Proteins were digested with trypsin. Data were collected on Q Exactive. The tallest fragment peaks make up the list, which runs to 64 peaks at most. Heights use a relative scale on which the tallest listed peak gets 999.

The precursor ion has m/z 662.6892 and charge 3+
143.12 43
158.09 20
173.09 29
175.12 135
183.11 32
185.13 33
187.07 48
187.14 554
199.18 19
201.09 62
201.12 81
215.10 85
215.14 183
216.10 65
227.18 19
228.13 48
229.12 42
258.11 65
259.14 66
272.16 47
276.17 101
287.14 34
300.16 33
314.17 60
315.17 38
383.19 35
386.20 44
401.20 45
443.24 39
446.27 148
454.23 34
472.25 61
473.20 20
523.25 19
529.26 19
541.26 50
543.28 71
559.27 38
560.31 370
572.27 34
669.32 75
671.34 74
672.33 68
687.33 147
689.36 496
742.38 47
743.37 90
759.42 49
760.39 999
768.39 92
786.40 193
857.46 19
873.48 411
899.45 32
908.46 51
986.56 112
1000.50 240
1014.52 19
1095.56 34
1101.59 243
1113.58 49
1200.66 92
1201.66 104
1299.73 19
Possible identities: {"TLGEASQVVDLLAENGLSR(+14.02)": "25%"}
Precursor neutral mass: 1985.046 Da
Fragment matches:
y2: 276.17
y4: 446.27
y5: 560.31
y6: 689.36
y7: 760.39
y8: 873.48
y9: 986.56
y10: 1101.59
y11: 1200.66
y12: 1299.73
b2: 215.14
b3: 272.16
b4: 401.20
b5: 472.25
b6: 559.27
b7: 687.33
b8: 786.40
b10: 1000.50
b11: 1113.58
y2-NH3: 259.14
y5-NH3: 543.28
y6-H2O: 671.34
y6-NH3: 672.33
y7-H2O: 742.38
y7-NH3: 743.37
b4-H2O: 383.19
b5-H2O: 454.23
b6-H2O: 541.26
b7-H2O: 669.32
b8-H2O: 768.39
b11-H2O: 1095.56
a2: 187.14
int EA-CO: 173.09
int LS-H2O: 183.11
int LA: 185.13
int GE: 187.07
int LL-CO: 199.18
int EA: 201.09
int LS: 201.12
int VD: 215.10
int SQ: 216.10
int LL: 227.18
int QV: 228.13
int DL: 229.12
int GEA: 258.11
int ASQ: 287.14
int LGE: 300.16
int VVD: 314.17
int SQV: 315.17
int ASQV: 386.20
y11 isotope: 1201.66